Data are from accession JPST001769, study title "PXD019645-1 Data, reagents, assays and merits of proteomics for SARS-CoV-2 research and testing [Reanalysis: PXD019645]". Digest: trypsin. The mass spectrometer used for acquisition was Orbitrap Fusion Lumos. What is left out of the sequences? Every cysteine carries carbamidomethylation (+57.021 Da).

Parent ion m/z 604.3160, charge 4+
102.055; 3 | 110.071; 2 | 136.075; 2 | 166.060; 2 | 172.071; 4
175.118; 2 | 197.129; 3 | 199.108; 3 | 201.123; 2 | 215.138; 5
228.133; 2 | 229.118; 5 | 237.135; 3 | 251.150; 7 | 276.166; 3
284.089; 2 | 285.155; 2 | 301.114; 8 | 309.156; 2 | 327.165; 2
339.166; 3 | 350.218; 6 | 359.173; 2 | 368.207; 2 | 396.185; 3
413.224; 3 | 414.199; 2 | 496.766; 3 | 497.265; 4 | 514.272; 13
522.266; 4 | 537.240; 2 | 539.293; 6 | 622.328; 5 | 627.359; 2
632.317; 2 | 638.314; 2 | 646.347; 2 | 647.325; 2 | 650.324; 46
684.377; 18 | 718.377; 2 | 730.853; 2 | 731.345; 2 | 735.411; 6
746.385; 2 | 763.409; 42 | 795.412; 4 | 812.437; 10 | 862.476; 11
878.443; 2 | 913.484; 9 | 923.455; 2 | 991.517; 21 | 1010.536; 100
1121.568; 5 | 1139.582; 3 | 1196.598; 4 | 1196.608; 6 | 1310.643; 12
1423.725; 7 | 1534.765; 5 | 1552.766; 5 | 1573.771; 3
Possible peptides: {"IHVGDQIVEINGEPTQGITHTR": 0.99}
PTMs: none
Matched intensity: 89%
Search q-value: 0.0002
Order not fixed by the main ion series: I1-H2, G4-D5
Explained peaks: 175.12: y1, 276.17: y2, 413.22: y3, 514.27: y4, 627.36: y5, 684.38: y6, 812.44: y7, 913.48: y8, 1010.54: y9, 1139.58: y10, 1196.60: y11, 1310.64: y12, 1423.73: y13, 1552.77: y14, 251.15: b2, 350.22: b3, 522.27: b5, 650.32: b6, 763.41: b7, 862.48: b8, 991.52: b9, 795.41: y7-NH3, 496.77: y9-H2O^2, 1121.57: y10-H2O, 1534.77: y14-H2O, 632.32: b6-H2O, 746.39: b7-NH3, 622.33: a6, 735.41: a7, 172.07: int NG, 197.13: int IT-H2O, 199.11: int PT, 201.12: int VE-CO, 215.14: int IT, 228.13: int IN, 229.12: int VE, 237.14: int HV, 285.16: int ING, 301.11: int GDQ, 309.16: int PTQ-H2O, 327.17: int PTQ, 414.20: int GDQI, 102.06: imm E, 110.07: imm H